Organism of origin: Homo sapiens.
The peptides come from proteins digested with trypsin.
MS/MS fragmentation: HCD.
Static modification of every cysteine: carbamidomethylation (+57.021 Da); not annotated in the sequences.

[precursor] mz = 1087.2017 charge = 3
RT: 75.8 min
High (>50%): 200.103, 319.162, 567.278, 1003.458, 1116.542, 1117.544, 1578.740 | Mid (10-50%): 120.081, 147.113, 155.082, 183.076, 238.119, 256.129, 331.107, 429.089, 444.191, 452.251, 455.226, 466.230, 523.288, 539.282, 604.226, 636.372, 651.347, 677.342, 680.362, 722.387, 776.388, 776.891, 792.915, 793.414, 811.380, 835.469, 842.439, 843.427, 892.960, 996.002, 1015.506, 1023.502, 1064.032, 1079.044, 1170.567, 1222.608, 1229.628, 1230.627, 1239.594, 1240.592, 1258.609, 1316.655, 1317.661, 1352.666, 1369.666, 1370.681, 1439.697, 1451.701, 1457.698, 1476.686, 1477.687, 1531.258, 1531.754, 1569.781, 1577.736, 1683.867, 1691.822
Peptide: AQPGTPVAIEEEFSLLTCSIICYLTFGDK
P(correct): 99%
Close rivals: none in contention
Elemental formula: C146H227N33O47S2
Calculated monoisotopic mass: 3258.5829 Da
Precursor mass error: +0.1 ppm
Protein: Steroid 21-hydroxylase (CYP21A2, P08686)
Position in protein: 153-181
Measured neutral mass: 3258.583 Da
Fragment matches:
  120.081 immonium F
  147.113 y1
  155.082 int PG
  183.076 b2-NH3
  200.103 b2
  238.119 int PGT-H2O
  256.129 int PGT
  319.162 y3
  452.251 int PGTPV
  455.226 b5
  466.230 y4
  523.288 int PGTPVA
  567.278 y5
  651.347 b7
  680.362 y6
  722.387 b8
  835.469 b9
  843.427 y7
  1003.458 y8
  1116.542 y9
  1117.544 y9 iso1
  1222.608 b12
  1229.628 y10
  1230.627 y10 iso1
  1316.655 y11
  1317.661 y11 iso1
  1369.666 b13
  1476.686 y12
  1477.687 y12 iso1
  1569.781 b15
  1577.736 y13
  1578.740 y13 iso1